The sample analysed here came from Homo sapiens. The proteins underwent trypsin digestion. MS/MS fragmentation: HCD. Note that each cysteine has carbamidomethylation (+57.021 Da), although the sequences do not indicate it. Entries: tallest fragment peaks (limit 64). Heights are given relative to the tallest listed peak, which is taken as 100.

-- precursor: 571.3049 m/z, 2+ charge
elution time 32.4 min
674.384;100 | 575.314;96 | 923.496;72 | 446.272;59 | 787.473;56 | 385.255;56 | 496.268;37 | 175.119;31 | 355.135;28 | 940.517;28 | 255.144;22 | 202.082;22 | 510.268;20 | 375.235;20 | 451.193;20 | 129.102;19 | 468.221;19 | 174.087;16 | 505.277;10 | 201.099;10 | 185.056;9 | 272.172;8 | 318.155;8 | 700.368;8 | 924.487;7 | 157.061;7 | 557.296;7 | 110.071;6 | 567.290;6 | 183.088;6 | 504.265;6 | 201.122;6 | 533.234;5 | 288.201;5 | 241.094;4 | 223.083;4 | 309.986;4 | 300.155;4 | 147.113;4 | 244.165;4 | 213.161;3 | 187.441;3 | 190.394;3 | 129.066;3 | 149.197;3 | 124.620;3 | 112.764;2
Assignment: [Carbamyl]-SSHIVEASIR
Conf.: high
Mods: carbamylation on the N-terminus
Chemical formula: C47H80N16O17
Monoisotopic mass: 1140.5887 Da
Share of listed intensity explained: 50%
Bonds covered: 7 of 9
Species: Homo sapiens
Precursor neutral mass: 1140.595 Da
Residues the ladder does not order: S1-H3
Fragment assignments: {"674.38": "y6", "575.31": "y5", "446.27": "y4", "787.47": "y7", "175.12": "y1", "355.14": "b3", "375.24": "y3", "468.22": "b4", "110.07": "imm. H", "567.29": "b5", "201.12": "int(SI)", "288.20": "y2", "300.16": "int(VEA)", "213.16": "int(IV)"}